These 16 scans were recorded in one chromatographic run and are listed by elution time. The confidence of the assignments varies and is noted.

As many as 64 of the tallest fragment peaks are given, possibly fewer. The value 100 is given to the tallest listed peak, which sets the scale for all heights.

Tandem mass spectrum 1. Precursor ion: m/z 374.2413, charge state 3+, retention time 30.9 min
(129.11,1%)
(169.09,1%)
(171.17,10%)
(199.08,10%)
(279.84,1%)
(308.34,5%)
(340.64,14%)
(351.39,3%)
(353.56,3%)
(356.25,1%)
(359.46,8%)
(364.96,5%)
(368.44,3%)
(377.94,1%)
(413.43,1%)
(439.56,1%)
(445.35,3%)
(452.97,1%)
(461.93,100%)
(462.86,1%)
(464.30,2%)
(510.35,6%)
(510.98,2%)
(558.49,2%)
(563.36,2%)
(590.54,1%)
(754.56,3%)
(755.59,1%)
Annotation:
y8++	461.93
y9+++	340.64
a2+	171.17
b2+	199.08
y9++	510.35
y8+++	308.34
y6+	754.56
y3+	445.35
p-H2O+++	368.44
b5+	464.30
b6+	563.36
y6+ iso1	755.59
Leading candidate: TPPAPVLLK(+57.02)K 0.70; else another sequence or form 0.30

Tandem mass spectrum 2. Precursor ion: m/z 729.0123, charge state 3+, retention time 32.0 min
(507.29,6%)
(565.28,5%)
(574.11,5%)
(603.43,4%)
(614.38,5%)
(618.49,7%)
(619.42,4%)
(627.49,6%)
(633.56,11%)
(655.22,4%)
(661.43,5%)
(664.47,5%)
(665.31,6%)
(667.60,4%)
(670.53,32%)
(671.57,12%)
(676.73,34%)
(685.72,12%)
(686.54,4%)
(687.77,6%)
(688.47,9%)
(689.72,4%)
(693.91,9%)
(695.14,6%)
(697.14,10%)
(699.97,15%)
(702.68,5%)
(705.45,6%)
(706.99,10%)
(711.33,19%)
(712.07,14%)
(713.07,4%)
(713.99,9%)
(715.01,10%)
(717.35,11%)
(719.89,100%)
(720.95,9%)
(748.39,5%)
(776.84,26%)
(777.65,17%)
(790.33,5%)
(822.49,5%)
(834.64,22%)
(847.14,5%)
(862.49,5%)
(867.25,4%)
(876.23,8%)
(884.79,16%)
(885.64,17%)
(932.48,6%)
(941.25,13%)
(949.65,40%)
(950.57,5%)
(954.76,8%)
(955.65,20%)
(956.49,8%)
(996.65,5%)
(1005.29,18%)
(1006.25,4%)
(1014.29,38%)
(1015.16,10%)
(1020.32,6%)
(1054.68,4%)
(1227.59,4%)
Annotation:
y17++	949.65
y18++	1014.29
y18+++	676.73
y18-H2O+++	670.53
y14++	776.84
y15++	834.64
b18++	955.65
y16++	884.79
b7+	748.39
b16++	862.49
y6+	661.43
y7+	790.33
y9+	1054.68
Leading candidate: SAEETDN(+0.98)GVKVTYEAKGEEK 0.75; else another sequence or form 0.25

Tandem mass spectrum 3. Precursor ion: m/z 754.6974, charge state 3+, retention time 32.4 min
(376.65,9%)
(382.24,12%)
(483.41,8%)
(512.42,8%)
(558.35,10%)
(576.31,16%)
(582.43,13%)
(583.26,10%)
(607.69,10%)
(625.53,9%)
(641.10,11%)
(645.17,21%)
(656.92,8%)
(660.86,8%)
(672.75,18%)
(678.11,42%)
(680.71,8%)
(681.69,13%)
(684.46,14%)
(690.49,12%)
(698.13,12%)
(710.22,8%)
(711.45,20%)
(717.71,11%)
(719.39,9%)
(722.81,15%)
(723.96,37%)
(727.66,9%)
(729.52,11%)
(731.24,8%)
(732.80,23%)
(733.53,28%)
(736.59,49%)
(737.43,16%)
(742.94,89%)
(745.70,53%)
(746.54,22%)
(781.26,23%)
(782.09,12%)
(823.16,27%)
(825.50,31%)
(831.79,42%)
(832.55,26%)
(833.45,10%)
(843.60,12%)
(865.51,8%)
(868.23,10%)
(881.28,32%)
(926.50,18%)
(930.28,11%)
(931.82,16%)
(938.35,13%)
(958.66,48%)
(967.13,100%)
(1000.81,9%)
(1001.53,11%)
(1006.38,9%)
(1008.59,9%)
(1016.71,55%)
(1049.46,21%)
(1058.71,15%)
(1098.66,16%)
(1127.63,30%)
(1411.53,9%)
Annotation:
y17++	967.13
y18++	1016.71
y14++	831.79
y18+++	678.11
y12++	723.96
y15++	881.28
y13++	781.26
y17+++	645.17
y5+	576.31
y16++	938.35
b9+	930.28
Leading candidate: ETVGNVTDNKELEKEGQQ(+0.98)DK 0.45; else ETVGNVTDNKELEKEGQ(+0.98)QDK 0.35; else ETVGNVTDN(+0.98)KELEKEGQQDK 0.15
Protein: UPF0337 protein SAV1625 (SAV1625, Q99TM4)

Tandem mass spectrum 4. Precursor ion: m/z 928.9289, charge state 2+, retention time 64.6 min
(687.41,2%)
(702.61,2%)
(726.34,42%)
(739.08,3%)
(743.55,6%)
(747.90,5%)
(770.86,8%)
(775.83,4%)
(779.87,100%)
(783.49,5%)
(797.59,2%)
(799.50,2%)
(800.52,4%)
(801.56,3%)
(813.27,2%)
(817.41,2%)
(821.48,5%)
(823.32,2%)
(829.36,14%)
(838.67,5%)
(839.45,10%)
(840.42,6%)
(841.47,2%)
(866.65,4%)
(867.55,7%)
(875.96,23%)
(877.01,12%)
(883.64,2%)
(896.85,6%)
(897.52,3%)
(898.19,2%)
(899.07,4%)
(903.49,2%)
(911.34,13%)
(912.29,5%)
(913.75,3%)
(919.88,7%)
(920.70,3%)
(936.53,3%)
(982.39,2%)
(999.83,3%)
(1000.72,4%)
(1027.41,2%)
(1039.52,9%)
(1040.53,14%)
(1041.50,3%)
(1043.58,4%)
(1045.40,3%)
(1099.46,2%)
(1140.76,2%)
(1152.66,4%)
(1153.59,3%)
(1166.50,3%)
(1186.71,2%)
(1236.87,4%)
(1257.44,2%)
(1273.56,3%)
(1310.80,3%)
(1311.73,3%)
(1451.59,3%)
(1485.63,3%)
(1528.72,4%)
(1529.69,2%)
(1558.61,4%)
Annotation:
y6+	726.34
y9+	1040.53
b8-NH3+	800.52
y14+	1528.72
y9+ iso1	1041.50
y14+ iso1	1529.69
b7-NH3+	687.41
b8-H2O+	799.50
b8+	817.41
y7-NH3+	823.32
Leading candidate: TNIGC(+57.02)GTITVNYDGEN(+0.98)K 0.25; else TNIGC(+57.02)GTITVNYDGENK via the M+1 peak 0.15; else TNIGC(+57.02)GTITVN(+0.98)YDGENK 0.10; else another sequence or form 0.50

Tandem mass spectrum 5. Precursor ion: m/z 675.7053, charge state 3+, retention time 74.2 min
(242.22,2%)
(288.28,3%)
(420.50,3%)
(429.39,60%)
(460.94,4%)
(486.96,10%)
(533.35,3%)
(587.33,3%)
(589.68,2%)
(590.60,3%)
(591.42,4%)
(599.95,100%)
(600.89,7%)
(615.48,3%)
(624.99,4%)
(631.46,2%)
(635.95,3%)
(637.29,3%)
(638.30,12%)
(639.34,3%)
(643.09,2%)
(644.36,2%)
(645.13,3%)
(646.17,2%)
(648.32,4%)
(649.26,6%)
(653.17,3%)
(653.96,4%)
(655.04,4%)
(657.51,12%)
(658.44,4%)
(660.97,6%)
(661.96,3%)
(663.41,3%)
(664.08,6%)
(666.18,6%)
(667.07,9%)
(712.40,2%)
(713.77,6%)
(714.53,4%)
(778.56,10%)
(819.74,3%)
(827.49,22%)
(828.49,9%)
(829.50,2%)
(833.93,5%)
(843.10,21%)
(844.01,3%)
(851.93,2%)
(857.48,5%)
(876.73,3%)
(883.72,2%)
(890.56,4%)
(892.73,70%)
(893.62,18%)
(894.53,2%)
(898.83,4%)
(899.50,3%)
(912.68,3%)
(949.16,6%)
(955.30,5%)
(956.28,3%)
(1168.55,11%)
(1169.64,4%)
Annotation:
y10++	599.95
y15++	892.73
y7++	429.39
b7+	827.49
y14++	843.10
y16+++	638.30
y11++	657.51
b10+	1168.55
y8++	486.96
y13++	778.56
b7+ iso1	828.49
y7+	857.48
b10+ iso1	1169.64
y5+	587.33
b2+	242.22
b6+	712.40
Leading candidate: IKVEELDPEN(+0.98)NRVILSR 0.98
Modifications: deamidation on N10; Intensity explained: 65%; Protein: Small ribosomal subunit protein bS1 (rpsA, Q99U14); Residues whose order the peaks leave open: E5-L6, P8-E9, N11-R12, V13-R17

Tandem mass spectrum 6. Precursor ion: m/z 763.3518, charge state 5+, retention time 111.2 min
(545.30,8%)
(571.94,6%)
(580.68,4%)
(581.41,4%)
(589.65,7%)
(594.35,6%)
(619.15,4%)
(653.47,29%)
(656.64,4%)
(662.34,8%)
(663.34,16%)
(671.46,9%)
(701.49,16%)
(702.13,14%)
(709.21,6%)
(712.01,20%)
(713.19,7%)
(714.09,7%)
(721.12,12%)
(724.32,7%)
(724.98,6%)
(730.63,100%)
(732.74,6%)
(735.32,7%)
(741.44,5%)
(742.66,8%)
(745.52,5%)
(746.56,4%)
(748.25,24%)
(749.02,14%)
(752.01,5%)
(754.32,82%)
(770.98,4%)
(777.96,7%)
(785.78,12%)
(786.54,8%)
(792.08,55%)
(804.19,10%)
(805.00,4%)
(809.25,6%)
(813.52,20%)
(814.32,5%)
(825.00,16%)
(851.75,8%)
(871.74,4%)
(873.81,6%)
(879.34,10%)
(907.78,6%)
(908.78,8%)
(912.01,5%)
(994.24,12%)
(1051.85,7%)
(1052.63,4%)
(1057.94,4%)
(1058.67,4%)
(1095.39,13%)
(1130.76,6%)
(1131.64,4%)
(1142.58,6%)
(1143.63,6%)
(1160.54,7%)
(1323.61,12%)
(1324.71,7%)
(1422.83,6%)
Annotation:
y21+++	730.63
y22+++	754.32
y23+++	792.08
y20+++	701.49
y24+++	825.00
y19+++	663.34
y21++	1095.39
y19++	994.24
b12++	721.12
y25+++	879.34
b11++	671.46
b6+	662.34
y16++	851.75
b5-H2O+	545.30
b10-H2O+	1160.54
Leading candidate: EGYNVVDHYTYVLASDGDLM(+15.99)EGISHEAASFAGHNK 0.35; else another sequence or form 0.65

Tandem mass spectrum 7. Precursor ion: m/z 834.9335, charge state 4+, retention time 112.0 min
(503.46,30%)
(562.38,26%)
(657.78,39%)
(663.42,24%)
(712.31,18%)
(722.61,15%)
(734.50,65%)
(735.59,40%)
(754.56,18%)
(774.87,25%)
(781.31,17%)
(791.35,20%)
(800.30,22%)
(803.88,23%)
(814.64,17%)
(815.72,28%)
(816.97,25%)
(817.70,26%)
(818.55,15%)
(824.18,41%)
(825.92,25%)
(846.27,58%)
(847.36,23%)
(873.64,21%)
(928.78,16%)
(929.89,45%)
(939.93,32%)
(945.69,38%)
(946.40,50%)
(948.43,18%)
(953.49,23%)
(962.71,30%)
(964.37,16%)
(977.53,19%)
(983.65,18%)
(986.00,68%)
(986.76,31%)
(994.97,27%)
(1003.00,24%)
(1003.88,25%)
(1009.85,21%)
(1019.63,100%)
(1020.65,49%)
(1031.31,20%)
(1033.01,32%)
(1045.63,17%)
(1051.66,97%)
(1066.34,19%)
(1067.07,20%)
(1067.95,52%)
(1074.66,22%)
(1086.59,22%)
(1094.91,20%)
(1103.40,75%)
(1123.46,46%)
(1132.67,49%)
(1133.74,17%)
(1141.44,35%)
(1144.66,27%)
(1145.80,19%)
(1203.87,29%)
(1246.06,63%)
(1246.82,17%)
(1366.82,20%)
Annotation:
y9+	1019.63
y28+++	1051.66
b19++	1103.40
b17++	986.00
y6+	734.50
b22++	1246.06
y15++	846.27
y19++ or b18++	1067.95
y9+ iso1	1020.65
y10+	1132.67
b16++	929.89
b14++	824.18
y6+ iso1	735.59
y25+++	945.69
y20++	1141.44
y8+	962.71
b4+	503.46
b10+ or y11+	1203.87
y4+	562.38
y5+	663.42
y12+	1366.82
y19+++ or b18+++	712.31
y26+++	983.65
y10+ iso1	1133.74
b8+	928.78
Leading candidate: (+57.02)-KGFIPVNDKFETNVPNIYAIGDIATSHYR 0.35; else K(+57.02)GFIPVNDKFETNVPNIYAIGDIATSHYR 0.15; else another sequence or form 0.50

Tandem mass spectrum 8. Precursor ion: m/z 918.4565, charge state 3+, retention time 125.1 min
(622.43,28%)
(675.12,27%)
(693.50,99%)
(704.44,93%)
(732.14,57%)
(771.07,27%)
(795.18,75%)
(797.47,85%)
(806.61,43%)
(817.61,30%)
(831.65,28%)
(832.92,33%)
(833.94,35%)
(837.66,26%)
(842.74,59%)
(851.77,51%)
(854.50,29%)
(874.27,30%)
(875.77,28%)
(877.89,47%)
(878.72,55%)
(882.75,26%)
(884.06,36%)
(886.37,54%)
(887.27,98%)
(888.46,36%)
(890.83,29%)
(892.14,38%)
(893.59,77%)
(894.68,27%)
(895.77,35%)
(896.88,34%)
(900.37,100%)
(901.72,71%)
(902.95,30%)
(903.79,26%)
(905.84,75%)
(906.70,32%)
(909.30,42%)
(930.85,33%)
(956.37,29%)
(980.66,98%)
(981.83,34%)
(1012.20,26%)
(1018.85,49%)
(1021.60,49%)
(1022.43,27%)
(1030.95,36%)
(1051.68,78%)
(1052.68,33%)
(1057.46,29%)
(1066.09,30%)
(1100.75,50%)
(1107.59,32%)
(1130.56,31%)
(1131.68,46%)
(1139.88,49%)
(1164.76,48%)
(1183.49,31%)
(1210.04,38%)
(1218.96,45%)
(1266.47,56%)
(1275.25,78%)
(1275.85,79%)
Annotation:
y7+	693.50
y10+	980.66
b25++	1275.85
y11+	1051.68
y9+	893.59
y15++	732.14
y12+	1164.76
y8+	806.61
y10+ iso1	981.83
y11+ iso1	1052.68
y17++	831.65
y6+	622.43
y9+ iso1	894.68
y20++	1012.20
Leading candidate: DKATSN(+0.98)IC(+57.02)SNQALNALASSIAM(+15.99)SALGK 0.40; else DKATSNIC(+57.02)SN(+0.98)QALNALASSIAM(+15.99)SALGK 0.25; else DKATSNIC(+57.02)SNQALN(+0.98)ALASSIAM(+15.99)SALGK 0.10; else DKATSNIC(+57.02)SNQ(+0.98)ALNALASSIAM(+15.99)SALGK 0.05; else another sequence or form 0.20
Protein: Probable glycine dehydrogenase (decarboxylating) subunit 1 (gcvPA, P64217)

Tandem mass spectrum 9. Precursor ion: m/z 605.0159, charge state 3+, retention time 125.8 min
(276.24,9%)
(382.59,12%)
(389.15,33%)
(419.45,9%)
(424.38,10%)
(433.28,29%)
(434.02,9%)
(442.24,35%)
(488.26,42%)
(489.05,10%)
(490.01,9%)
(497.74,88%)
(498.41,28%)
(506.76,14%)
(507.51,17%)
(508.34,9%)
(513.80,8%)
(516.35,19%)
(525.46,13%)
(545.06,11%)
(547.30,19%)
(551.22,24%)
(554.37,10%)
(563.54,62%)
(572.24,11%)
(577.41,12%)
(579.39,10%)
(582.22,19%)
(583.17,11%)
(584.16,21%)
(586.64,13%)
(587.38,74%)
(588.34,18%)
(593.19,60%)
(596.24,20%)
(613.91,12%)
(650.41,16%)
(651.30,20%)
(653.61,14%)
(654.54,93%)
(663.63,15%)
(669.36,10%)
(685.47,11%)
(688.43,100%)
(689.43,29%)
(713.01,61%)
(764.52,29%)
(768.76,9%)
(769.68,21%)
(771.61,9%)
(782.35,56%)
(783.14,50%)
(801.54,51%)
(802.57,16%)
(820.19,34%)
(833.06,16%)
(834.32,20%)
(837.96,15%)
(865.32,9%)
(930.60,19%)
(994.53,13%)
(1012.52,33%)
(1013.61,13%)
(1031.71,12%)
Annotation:
y6+	688.43
b13-H2O++	654.54
b10-H2O++	497.74
y5+	587.38
b11++	563.54
b14++	713.01
b8+	782.35
y7+	801.54
y4+	488.26
b9++	442.24
b10+	1012.52
y3+	389.15
b9-H2O++	433.28
y6+ iso1	689.43
b15++	769.68
b7-H2O+	651.30
y9++	516.35
y8+	930.60
y5+ iso1	588.34
y7+ iso1	802.57
b13++	663.63
b10++	506.76
b10+ iso1	1013.61
b10-H2O+	994.53
y9+	1031.71
b12++	613.91
b7+	669.36
a6+ or b11-H2O++	554.37
y2+	276.24
Leading candidate: (+57.02)-VPVATGSLTELTVVLEK 0.65; else another sequence or form 0.35

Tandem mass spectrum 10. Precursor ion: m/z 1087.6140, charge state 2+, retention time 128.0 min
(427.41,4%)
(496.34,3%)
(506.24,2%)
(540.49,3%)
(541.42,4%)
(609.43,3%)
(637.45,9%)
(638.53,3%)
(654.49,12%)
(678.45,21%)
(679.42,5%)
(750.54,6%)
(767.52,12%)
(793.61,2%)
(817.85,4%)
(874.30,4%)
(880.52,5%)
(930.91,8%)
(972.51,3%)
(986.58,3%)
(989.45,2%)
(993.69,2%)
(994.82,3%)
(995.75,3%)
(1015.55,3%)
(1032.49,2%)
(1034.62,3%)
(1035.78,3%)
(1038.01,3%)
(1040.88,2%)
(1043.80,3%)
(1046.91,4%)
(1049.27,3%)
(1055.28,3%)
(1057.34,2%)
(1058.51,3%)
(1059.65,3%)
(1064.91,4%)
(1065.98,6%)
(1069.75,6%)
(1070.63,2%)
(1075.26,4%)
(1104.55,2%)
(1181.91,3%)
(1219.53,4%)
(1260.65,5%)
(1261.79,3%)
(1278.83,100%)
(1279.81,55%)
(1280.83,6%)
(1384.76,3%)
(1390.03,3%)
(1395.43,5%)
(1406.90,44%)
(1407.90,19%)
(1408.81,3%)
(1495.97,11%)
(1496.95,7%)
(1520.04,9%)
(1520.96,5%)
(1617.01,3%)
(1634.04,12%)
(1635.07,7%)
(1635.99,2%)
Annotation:
y11+	1278.83
y11+ iso1	1279.81
y12+	1406.90
y5+	678.45
y12+ iso1	1407.90
y14+	1634.04
b7+	767.52
b6+	654.49
b14+	1495.97
y13+	1520.04
b6-NH3+	637.45
y16++	930.91
y14+ iso1	1635.07
b14+ iso1	1496.95
b7-NH3+	750.54
y7+	880.52
y13+ iso1	1520.96
y5+ iso1	679.42
b4+	427.41
y15++	874.30
y14-NH3+	1617.01
b6-NH3+ iso1	638.53
b5+	540.49
y8+	993.69
y6+	793.61
Leading candidate: LAELINIKPSTLSDYLNLR via the M+1 peak 0.99
Modifications: none; Intensity explained: 74%; Protein: Phage cI-like repressor (NWMN_1921, A0A0H3KDZ7); Residues whose order the peaks leave open: L1-E3, P9-T11, Y15-R19

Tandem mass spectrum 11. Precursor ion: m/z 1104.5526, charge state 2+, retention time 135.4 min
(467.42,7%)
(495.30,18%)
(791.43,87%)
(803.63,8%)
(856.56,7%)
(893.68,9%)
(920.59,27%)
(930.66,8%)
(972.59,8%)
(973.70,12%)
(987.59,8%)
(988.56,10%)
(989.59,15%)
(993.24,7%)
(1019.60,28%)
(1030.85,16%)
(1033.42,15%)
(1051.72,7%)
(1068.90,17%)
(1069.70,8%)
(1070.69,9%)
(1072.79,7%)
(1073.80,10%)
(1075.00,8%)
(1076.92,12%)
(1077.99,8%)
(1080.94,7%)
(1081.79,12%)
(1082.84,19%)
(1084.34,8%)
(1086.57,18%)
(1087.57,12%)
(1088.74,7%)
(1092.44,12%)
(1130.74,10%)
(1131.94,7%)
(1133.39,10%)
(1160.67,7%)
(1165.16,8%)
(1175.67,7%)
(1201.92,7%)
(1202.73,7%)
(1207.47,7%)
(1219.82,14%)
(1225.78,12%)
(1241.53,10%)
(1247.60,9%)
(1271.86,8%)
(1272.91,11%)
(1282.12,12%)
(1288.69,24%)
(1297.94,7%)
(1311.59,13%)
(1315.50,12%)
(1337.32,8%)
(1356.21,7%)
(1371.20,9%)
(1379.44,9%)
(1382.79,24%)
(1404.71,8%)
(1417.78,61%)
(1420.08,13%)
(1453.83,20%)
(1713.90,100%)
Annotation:
y14+	1713.90
y6+	791.43
b12+	1417.78
y17++	1019.60
y7+	920.59
y11+	1382.79
b11+	1288.69
y12+	1453.83
b4+	495.30
b9-H2O+ or y9-H2O+	1086.57
y8+	1033.42
b8+	989.59
y10+	1219.82
b8-NH3+	972.59
a4+	467.42
b10+	1175.67
Leading candidate: (+57.02)-LPNLPYAYDALEPYIDQR 0.40; else another sequence or form 0.60

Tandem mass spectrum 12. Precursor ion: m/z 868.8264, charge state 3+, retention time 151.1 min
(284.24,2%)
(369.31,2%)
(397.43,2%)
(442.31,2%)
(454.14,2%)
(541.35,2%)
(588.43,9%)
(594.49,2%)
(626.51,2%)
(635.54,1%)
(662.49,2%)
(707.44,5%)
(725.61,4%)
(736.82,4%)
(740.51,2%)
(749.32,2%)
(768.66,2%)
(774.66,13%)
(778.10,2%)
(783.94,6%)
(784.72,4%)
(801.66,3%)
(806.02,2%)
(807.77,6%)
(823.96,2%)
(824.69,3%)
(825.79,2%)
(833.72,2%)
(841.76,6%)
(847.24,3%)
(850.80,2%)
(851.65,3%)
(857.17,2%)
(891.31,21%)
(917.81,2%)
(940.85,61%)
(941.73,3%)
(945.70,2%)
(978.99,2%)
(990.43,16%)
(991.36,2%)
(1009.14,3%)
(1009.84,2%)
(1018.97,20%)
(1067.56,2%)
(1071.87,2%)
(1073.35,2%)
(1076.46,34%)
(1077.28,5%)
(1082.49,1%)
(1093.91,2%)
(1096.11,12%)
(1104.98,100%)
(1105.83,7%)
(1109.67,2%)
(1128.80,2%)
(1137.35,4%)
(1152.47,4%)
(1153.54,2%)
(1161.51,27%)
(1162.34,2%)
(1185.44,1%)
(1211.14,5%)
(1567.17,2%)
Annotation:
y21++	1104.98
y17++	940.85
y20++	1076.46
y22++	1161.51
y16++	891.31
y19++	1018.97
y18++	990.43
y22+++	774.66
y5+	588.43
y15++	841.76
y14++	783.94
b8-H2O+	707.44
y21+++	736.82
b8+	725.61
b9+	824.69
b20++	1009.14
b7+	626.51
b3+	284.24
b9+ iso1	825.79
Leading candidate: LAVIGN(+0.98)GVVVDPVALLKELDGLNER 0.85; else another sequence or form 0.15
Modifications: deamidation on N6; Intensity explained: 74%; Protein: Adenylosuccinate synthetase (purA, P65884); Residues whose order the peaks leave open: L1-V3, P12-D20, G21-R25

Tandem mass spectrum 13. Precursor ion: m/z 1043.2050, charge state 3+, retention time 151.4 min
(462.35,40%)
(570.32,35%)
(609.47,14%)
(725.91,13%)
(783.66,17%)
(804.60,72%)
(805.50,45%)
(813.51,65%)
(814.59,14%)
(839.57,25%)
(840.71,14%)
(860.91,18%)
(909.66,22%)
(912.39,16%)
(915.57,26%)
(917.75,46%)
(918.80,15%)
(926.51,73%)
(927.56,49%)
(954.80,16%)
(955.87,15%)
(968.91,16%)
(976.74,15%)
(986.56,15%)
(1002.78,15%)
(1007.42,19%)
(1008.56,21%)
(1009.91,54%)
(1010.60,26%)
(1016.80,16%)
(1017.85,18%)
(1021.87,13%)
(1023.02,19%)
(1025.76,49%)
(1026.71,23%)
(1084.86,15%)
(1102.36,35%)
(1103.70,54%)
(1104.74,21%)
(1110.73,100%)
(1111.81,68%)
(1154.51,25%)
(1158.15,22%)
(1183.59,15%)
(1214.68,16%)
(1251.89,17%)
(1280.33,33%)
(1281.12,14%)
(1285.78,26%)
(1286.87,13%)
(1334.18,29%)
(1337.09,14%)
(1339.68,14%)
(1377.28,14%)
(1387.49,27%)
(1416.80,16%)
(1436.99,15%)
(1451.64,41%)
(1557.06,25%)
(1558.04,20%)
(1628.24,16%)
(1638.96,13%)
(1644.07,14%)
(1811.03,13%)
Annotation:
b10+	1110.73
b8+	926.51
y7+	804.60
b10+ iso1	1111.81
b7+	813.51
y10+	1103.70
y18++	1009.91
b8+ iso1	927.56
y8+	917.75
y7+ iso1	805.50
y4+	462.35
b5+	570.32
b24++	1334.18
y21++	1158.15
y10+ iso1	1104.74
y14++	783.66
y9+	1016.80
y8+ iso1	918.80
y13+	1436.99
b7+ iso1	814.59
b25++ or y25-H2O++	1377.28
Leading candidate: (+57.02)-AVENVNEIIAPEIIEGEFSVLDQVSIDK 0.40; else another sequence or form 0.60

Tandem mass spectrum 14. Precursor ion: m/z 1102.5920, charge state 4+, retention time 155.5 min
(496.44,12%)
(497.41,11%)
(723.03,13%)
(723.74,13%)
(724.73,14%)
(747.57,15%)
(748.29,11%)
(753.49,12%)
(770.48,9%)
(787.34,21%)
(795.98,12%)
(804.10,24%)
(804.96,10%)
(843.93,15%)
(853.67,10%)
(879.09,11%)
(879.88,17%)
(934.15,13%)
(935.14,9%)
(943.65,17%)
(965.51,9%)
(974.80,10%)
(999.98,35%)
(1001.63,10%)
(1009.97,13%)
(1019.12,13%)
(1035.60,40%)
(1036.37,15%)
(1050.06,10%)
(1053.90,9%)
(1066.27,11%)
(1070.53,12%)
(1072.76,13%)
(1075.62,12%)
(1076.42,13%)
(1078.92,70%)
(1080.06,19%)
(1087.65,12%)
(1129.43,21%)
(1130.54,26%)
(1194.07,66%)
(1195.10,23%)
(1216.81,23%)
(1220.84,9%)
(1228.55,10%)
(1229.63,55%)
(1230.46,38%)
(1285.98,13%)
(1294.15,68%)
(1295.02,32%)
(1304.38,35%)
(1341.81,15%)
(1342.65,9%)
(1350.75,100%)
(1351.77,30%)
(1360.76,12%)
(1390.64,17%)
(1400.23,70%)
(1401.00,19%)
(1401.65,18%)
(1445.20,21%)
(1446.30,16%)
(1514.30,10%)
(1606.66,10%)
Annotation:
y25++	1350.75
y20++	1078.92
y26++	1400.23
y24++	1294.15
y22++	1194.07
y23++	1229.63
y19++	1035.60
y18++	999.98
b36+++	1304.38
b14++	804.10
y17++	943.65
y26+++	934.15
b18++ or y28+++	1009.97
y13++	723.03
y4+	496.44
b25++	1360.76
y16++	879.09
y28++	1514.30
b15++	853.67
b14+	1606.66
Leading candidate: FGEPSKEAQEIYNIVLEAETSAIQ(+0.98)AIKPGIPLKDIDHIAR via the M+2 peak 0.90
Modifications: deamidation on Q24; Intensity explained: 50%; Protein: Uncharacterized peptidase SAV1708 (SAV1708, Q99TF5); Residues whose order the peaks leave open: F1-Y12, N13-I14, E19-T20, I26-K27, P28-D36, H37-R40

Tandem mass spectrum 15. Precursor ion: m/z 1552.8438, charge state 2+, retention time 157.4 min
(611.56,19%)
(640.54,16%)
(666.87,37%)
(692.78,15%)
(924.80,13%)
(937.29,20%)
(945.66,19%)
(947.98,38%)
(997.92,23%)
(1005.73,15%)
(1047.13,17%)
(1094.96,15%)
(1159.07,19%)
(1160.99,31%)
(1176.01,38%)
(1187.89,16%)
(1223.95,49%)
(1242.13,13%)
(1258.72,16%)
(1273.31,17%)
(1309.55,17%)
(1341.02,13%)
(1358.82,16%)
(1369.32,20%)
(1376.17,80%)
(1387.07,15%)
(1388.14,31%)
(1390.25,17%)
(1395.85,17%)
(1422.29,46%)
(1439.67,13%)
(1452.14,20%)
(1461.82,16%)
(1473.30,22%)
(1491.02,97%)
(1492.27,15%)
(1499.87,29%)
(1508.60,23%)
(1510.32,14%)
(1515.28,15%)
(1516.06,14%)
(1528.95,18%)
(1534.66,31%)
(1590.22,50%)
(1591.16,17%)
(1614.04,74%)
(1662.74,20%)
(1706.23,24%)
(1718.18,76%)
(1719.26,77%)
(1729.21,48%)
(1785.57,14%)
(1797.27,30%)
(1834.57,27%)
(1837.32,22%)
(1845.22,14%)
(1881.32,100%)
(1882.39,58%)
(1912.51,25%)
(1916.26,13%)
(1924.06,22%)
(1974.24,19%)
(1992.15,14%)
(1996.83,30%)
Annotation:
y18+	1881.32
y14+	1491.02
y13+	1376.17
y17+ iso1	1719.26
y17+	1718.18
b15+	1614.04
y18+ iso1	1882.39
y15+	1590.22
b11+	1223.95
b16+	1729.21
y11+	1176.01
y9+	947.98
y15+ iso1	1591.16
b14+	1515.28
b10+	1094.96
b12+	1387.07
y19++	1005.73
y27++	1439.67
Leading candidate: IIKENIQAALEYGAVDTVIDAIDTIVTSK via the M+1 peak 0.90
Modifications: none; Intensity explained: 48%; Protein: Ribitol-5-phosphate cytidylyltransferase 1 (tarI1, Q99WW8); Residues whose order the peaks leave open: K3-L10, G13-A14, T17-V18, I19-D20, A21-K29

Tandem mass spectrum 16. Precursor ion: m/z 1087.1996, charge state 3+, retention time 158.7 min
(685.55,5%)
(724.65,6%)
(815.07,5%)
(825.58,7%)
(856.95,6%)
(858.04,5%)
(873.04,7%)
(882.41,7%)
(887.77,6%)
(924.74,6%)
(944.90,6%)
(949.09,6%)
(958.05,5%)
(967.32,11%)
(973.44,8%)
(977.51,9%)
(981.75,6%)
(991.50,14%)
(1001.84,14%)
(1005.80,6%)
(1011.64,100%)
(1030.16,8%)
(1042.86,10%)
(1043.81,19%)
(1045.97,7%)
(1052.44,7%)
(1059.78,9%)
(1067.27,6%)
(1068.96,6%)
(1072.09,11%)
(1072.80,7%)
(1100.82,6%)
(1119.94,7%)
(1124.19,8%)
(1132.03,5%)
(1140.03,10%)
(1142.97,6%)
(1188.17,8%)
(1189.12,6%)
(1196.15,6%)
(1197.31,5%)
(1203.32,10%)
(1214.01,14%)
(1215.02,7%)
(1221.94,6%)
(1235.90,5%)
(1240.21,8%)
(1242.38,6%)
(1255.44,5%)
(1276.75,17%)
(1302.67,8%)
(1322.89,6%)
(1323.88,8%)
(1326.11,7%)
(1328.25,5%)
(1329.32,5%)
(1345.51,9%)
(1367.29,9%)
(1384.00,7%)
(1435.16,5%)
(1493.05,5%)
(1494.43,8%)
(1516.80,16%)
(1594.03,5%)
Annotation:
y18++	1001.84
b17++	967.32
y19++	1059.78
y20++	1124.19
b15++	882.41
b24++	1326.11
Leading candidate: SHGDLIKDFEDIN(+0.98)YDLGIGLGVYDIHSPR 0.75; else another sequence or form 0.25

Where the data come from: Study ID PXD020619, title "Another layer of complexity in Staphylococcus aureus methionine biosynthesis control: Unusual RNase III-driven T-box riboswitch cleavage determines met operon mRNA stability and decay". The sample originates from Staphylococcus aureus subsp. aureus str. Newman. Experimental condition: strain: Newman; material: cells; medium: chemically defined medium without methionine; treatment: methionine addition after methionine deprivation; dose: 10 mM methionine; time: 60 min after methionine addition; method: Orbitrap Elite, label-free. The protease here was trypsin. Fragmentation was done with CID. Expect fragment mass errors of up to 0.5 m/z.